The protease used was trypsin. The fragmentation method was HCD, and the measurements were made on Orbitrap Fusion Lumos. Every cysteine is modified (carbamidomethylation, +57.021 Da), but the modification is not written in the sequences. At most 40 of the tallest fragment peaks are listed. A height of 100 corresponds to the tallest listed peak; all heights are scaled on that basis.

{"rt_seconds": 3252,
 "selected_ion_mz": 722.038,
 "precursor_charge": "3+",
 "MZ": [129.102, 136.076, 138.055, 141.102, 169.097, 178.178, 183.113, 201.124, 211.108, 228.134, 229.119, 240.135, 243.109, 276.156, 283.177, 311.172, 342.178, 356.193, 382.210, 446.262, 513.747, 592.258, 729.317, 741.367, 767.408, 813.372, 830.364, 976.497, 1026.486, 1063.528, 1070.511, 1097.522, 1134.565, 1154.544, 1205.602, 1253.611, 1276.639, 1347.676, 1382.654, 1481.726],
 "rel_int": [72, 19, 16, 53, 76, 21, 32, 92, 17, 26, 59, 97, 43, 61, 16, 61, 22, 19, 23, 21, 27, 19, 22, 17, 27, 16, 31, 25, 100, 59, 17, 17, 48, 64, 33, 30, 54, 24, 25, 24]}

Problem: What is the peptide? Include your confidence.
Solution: {"EVINQVVEVGAPVTHKGDESG": 0.99}

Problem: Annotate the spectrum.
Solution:
1026.486: y10
201.124: a2
1154.544: y12
229.119: b2
830.364: y8
1253.611: y13
513.747: y10^2
228.134: int. VGA
1382.654: y14
1481.726: y15
342.178: int. NQV
729.317: y7
356.193: int. INQ
592.258: y6
211.108: b2-H2O
1097.522: y11
741.367: y15^2

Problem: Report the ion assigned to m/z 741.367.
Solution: The ion at m/z 741.367 is y15^2, corresponding to the last 15 residues (VEVGAPVTHKGDESG), charge 2+.

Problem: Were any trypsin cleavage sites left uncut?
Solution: Yes, 1: after K16.

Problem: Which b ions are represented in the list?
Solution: b2.